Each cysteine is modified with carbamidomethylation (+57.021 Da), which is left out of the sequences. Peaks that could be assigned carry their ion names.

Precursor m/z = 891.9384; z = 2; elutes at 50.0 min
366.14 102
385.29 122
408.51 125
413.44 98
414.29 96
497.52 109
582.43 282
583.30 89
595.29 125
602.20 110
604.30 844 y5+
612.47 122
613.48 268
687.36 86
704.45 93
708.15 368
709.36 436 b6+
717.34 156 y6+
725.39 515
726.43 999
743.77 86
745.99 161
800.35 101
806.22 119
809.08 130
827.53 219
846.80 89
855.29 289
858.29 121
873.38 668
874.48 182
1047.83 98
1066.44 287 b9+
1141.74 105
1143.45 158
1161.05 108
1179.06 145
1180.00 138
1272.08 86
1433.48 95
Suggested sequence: MDVLSYLDEIPVCTK
Probability correct: 0.90
Not ruled out: none
Modified residues: only the fixed ones; Precursor error: +2.4 ppm; Explained intensity: 20%; Backbone bonds with an ion: 3 of 14; Species: Anaerotignum neopropionicum; Observed mass: 1781.862 Da; Order taken from the database: M1-Y6, L7-E9, P11-K15

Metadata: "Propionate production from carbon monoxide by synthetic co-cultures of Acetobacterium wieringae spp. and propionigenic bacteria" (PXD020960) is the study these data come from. Species listed for the study: Acetobacterium wieringae and Anaerotignum neopropionicum DSM 3847. Sample details: strain: Acetobacterium wieringae strain JM + Anaerotignum neopropionicum DSM 3847; material: cell pellet; treatment: carbon monoxide with 20 mM acetate; medium: basal medium with 1 mM formate, 0.1 g/L yeast extract, 20 mM acetate, CO/N2/CO2 (50:30:20) headspace; time: day 15; extract: SDS lysate, in-gel trypsin digest; fraction: gel slice 1. Peptides were produced with trypsin as the protease. MS/MS on LTQ Orbitrap, fragmentation by CID. The fragment scans are low resolution (about ±0.5 m/z).